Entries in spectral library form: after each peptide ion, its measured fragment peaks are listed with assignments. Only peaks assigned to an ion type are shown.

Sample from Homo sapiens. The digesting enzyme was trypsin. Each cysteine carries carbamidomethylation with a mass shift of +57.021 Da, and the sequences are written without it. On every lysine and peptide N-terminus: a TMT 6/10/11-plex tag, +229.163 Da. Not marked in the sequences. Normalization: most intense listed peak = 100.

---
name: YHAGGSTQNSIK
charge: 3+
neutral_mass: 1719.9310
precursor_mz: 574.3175
m_z: [101.071,110.072,202.083,209.103,230.114,230.170,265.650,301.168,329.679,358.190,359.250,365.240,376.276,392.701,393.234,401.707,443.225,489.360,502.298,530.292,576.394,601.328,658.352,687.377,690.436,715.372,784.399,801.465,818.494,885.437]
int: [9.0,14.4,5.5,3.8,4.4,70.0,19.3,9.1,14.1,15.4,3.3,7.9,100.0,11.4,25.5,8.5,4.3,29.2,9.3,51.0,26.7,16.4,11.3,4.2,27.3,22.0,10.4,9.2,3.9,7.0]
ion: ["imm. Q","imm. H","internal NS","internal HA","internal TQ","tag ion","b2²⁺","b3²⁺","b4²⁺","b5²⁺","y1-NH3","a1","y1","b6-H2O²⁺","b1","b6²⁺","b7-H2O²⁺","y2","a2","b2","y3","b3","b4","a5","y4","b5","b6-H2O","y5-NH3","y5","b7-H2O"]
Confidence: 99%

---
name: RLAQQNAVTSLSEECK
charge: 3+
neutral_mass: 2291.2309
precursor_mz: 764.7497
m_z: [230.172,349.725,376.278,536.307,665.346,794.390,881.426,940.551,1011.585,1182.591]
int: [92.3,14.8,92.0,83.9,48.8,53.2,100.0,41.3,31.9,23.7]
ion: ["tag ion","b4²⁺","y1","y2","y3","y4","y5","b6","b7","y8"]
Confidence: 99%